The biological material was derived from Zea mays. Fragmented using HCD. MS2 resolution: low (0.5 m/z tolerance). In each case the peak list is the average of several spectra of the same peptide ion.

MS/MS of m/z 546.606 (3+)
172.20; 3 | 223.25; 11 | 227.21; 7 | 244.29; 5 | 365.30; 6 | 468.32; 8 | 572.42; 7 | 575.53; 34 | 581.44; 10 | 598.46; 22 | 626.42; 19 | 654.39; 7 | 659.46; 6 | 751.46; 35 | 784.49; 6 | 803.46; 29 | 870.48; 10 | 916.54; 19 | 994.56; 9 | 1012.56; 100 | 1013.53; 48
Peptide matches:
1. FDLLHPLGSSHGDSR (low, 60%)
2. anything else (low, 40%)
Marked peaks:
244.29 → y2-H2O
575.53 → y11++
598.46 → a5
626.42 → b5
784.49 → y8-H2O
994.56 → y10-H2O
1012.56 → y10
1013.53 → y10 iso1